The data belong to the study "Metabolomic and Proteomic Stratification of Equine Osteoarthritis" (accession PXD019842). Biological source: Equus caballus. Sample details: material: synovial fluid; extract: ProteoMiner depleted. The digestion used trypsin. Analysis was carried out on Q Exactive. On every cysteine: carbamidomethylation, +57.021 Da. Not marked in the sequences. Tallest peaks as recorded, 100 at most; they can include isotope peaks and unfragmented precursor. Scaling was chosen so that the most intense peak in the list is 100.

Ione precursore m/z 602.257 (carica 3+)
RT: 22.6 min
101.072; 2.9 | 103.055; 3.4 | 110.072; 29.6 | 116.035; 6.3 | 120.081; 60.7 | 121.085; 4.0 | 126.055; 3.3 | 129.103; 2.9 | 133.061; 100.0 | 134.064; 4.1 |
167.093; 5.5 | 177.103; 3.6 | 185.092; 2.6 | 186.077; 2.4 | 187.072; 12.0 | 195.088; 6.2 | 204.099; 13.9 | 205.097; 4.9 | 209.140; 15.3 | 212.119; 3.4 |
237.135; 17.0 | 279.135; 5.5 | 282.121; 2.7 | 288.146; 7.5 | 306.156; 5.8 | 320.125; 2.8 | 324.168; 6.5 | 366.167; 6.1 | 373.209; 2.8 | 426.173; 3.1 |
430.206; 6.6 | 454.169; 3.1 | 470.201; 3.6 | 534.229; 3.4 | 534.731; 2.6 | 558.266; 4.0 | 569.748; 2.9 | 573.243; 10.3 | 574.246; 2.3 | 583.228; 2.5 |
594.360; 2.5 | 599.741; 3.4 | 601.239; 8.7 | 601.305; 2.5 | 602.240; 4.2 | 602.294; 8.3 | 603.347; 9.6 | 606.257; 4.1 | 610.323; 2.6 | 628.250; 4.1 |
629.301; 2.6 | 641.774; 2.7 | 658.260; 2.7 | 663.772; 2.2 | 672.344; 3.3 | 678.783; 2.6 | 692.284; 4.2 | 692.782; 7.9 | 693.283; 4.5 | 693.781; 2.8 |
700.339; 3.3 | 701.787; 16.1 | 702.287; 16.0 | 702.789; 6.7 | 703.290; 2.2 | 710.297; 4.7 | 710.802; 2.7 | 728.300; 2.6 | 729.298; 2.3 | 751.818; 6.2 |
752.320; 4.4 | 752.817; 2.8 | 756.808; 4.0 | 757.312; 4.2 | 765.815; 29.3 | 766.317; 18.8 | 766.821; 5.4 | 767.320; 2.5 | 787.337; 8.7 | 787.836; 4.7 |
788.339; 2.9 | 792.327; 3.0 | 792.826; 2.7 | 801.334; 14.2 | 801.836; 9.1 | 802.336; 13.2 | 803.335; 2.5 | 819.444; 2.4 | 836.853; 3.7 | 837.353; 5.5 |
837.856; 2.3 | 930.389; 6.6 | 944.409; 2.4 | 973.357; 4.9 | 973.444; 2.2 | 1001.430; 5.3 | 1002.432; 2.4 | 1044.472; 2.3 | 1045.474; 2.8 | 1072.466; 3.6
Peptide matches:
1) FGDSGHGAEDSRADQAAN | very likely, 90%
Modifications: none; Cleavages seen: 7 of 17; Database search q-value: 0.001; Protein's organism: Equus caballus; Specificity: one end was not made by the enzyme; Residues whose order the peaks leave open: F1-G2, S4-G7, A8-D14
Marked peaks: 101.072 -> imm Q; 110.072 -> imm H; 116.035 -> y1-NH3; 120.081 -> imm F; 121.085 -> imm F iso1; 133.061 -> y1; 134.064 -> y1 iso1; 167.093 -> internal-GH-CO; 177.103 -> a2; 187.072 -> y2-NH3; 195.088 -> internal-GH; 204.099 -> y2; 205.097 -> b2; 282.121 -> internal-SGH; 320.125 -> b3; 430.206 -> internal-DSRA; 534.229 -> y16 3+; 583.228 -> b6-H2O; 658.260 -> b7; 692.782 -> b14-H2O 2+; 693.283 -> b14-H2O 2+ iso1; 693.781 -> b14-H2O 2+ iso2; 701.787 -> b14 2+; 702.287 -> b14 2+ iso1; 702.789 -> b14 2+ iso2; 703.290 -> b14 2+ iso3; 756.808 -> b15-H2O 2+; 757.312 -> b15-H2O 2+ iso1; 765.815 -> b15 2+; 766.317 -> b15 2+ iso1; 766.821 -> b15 2+ iso2; 767.320 -> b15 2+ iso3; 792.327 -> b16-H2O 2+; 792.826 -> b16-H2O 2+ iso1; 801.334 -> b16 2+; 801.836 -> b16 2+ iso1; 802.336 -> b16 2+ iso2; 836.853 -> b17 2+; 837.353 -> b17 2+ iso1; 837.856 -> b17 2+ iso2; 930.389 -> y9-NH3